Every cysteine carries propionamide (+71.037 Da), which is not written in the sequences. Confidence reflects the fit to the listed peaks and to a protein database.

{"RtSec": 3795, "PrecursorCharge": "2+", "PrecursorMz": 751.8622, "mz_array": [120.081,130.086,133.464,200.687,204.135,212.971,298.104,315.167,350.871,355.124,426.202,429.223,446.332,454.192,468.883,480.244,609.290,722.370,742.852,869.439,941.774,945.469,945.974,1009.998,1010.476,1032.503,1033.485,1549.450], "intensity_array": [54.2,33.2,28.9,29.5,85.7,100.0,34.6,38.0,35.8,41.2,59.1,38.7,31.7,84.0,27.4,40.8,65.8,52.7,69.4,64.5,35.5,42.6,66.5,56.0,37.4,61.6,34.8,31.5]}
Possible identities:
- QEGGVYFIEFEGK | 99%
PTMs: none | Elemental formula: C70H99N15O22 | Theoretical neutral mass: 1501.7089 Da | Precursor mass error: +0.6 ppm | Matched intensity: 53% | Bonds covered: 6 of 12 | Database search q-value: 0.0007 | Taxon: Bos taurus | Measured neutral mass: 1501.710 Da
Fragment assignments:
120.081: immonium F
130.086: y1-17
204.135: y2
298.104: b3-17
315.167: y3-18
355.124: b4-17
454.192: b5-17
480.244: y4
609.290: y5
722.370: y6
742.852: p-18^2
869.439: y7
1032.503: y8

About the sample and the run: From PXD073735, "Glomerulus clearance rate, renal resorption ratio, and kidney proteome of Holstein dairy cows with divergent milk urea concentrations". The sample is from Bos taurus. Sample details: strain: German Holstein; material: kidney cortex and medulla; medium: total mixed ration, 15% crude protein. Proteins were digested with trypsin. MS/MS acquired on Q Exactive HF.